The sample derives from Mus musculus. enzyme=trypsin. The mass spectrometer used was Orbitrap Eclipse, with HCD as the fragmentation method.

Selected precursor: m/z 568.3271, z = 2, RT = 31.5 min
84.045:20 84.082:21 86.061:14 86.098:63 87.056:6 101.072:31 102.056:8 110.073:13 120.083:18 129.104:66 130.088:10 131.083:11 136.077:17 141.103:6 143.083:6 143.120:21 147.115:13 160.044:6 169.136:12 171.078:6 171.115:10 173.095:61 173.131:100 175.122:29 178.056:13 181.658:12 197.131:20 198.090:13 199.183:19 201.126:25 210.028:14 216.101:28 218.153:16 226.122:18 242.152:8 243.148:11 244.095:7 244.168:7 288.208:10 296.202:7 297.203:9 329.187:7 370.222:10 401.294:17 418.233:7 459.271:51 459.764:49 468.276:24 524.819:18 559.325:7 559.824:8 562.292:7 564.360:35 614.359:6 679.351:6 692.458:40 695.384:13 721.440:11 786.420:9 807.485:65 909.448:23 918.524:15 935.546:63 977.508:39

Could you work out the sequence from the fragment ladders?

Precursor neutral mass is 1134.640 Da (m/z 568.3271, charge state 2+).

y series | from C-terminus | start H2O + H+ (19.018):
y1 175.122: +156.104 = R
y2 288.208: +113.086 = L/I
y3 401.294: +113.086 = L/I
y4 564.360: +163.066 = Y
y5 692.458: +128.098 = K
y6 807.485: +115.027 = D
y7 935.546: +128.061 = Q
The last y ion falls 200.10 short of MH+, which corresponds to a gap that could be L/I + S, or T + V

b ladder (N-terminus first), start = proton (1.007):
b2 201.126: +200.119 = a gap that could be L/I + S, or T + V
b3 329.187: +128.061 = Q

Sequence with mass gaps: [200.119]QDKYLLR. L = Leu or Ile.

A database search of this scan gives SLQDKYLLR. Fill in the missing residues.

200.119: SL, 200.116 by calculation
Whole peptide: calculated 1134.640 Da, measured 1134.640.

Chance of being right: 0.99
Fragment ions:
| m/z | ion |
|---|---|
| 175.122 | y1 |
| 288.208 | y2 |
| 401.294 | y3 |
| 564.360 | y4 |
| 692.458 | y5 |
| 807.485 | y6 |
| 935.546 | y7 |
| 468.276 | y7++ |
| 524.819 | y8++ |
| 201.126 | b2 |
| 329.187 | b3 |
| 918.524 | y7-NH3 |
| 459.271 | y7-H2O++ |
| 459.764 | y7-NH3++ |
| 173.131 | a2 |
| 559.824 | p-NH3++ |
| 216.101 | int QD-CO |
| 242.152 | int LQ |
| 244.095 | int QD |
| 84.045 | immonium Q-NH3 |
| 84.082 | immonium K-NH3 |
| 86.098 | immonium L/I |
| 101.072 | immonium Q |
| 136.077 | immonium Y |